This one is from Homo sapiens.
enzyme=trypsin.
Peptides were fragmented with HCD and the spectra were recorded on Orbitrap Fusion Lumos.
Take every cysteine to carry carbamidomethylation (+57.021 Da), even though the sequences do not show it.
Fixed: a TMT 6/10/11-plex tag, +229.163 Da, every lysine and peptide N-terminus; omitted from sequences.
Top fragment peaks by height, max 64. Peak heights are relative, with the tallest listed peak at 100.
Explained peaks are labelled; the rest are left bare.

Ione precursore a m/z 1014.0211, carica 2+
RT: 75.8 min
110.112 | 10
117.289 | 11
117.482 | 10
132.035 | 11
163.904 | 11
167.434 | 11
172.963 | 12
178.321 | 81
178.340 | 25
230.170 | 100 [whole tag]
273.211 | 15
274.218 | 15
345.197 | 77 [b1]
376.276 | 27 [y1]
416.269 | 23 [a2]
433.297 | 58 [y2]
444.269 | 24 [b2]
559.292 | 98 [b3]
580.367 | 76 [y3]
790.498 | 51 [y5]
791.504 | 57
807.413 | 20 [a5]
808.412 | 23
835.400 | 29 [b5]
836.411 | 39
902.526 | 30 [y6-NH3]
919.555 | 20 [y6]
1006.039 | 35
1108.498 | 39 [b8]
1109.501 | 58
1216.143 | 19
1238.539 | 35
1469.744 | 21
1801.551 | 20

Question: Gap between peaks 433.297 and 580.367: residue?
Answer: Peak-to-peak difference 147.070; matches phenylalanine (F), residue mass 147.068.

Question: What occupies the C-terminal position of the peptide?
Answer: Lysine [K].

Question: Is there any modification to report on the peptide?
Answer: Nope.

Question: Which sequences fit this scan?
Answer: DVDFEGTDEPIFGK
Confidence: high
Runners-up: -

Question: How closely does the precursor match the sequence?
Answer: We calculate m/z 1014.0223, so the error is -1.2 ppm.